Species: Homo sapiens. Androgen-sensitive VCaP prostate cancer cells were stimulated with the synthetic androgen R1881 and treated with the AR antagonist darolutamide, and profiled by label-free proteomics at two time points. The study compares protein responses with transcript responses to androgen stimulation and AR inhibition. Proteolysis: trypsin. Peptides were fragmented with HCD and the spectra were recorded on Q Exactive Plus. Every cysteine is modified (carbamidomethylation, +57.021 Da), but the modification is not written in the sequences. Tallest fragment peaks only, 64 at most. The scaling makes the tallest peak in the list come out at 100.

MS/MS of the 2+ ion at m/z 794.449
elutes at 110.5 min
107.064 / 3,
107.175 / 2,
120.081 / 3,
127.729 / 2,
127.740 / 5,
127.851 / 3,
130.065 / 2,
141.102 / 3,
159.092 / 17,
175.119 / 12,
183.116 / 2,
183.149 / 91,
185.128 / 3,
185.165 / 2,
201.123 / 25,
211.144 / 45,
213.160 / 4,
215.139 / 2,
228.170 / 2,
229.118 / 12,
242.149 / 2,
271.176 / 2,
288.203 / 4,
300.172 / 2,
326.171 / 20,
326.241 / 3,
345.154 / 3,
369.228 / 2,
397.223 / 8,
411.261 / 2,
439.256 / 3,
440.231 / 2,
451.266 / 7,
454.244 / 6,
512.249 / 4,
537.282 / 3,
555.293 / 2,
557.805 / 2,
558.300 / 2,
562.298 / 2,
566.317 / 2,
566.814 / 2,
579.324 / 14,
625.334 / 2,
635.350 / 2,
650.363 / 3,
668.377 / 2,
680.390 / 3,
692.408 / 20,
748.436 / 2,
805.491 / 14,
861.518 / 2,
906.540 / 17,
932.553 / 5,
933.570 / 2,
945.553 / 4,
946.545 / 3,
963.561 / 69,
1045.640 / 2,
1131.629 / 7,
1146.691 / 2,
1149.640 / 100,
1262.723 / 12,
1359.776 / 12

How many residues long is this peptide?
Residues: 13.

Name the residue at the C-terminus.
R (arginine).

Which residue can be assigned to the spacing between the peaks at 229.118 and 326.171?
A residue mass of 97.053, that of proline (P), matches the observed gap of 97.053.

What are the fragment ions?
175.119: y1 +R, 288.203: y2 +I, 451.266: y3 +Y, 579.324: y4 +Q, 692.408: y5 +I, 805.491: y6 +L, 906.540: y7 +T, 963.561: y8 +G, 1149.640: y9 +W, 1262.723: y10 +I, 1359.776: y11 +P, 680.390: y11 2+, 229.118: b2 +DI, 326.171: b3 +P, 439.256: b4 +I, 625.334: b5 +W, 271.176: y2-NH3, 562.298: y4-NH3, 945.553: y8-H2O, 1131.629: y9-H2O, 566.317: y9-H2O 2+, 566.814: y9-NH3 2+, 201.123: a2, 411.261: a4, 183.149: internal-IP-CO, 211.144: internal-IP, 215.139: internal-TL, 242.149: internal-IQ, 300.172: internal-IW, 345.154: internal-WGT, 397.223: internal-PIW, 454.244: internal-PIWG, 555.293: internal-PIWGT, 668.377: internal-PIWGTL, 159.092: Imm-W

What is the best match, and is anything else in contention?
DIPIWGTLIQYIR
How sure: 99%

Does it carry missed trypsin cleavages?
Missed cleavages: none.

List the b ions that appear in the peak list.
b2, b3, b4 and b5.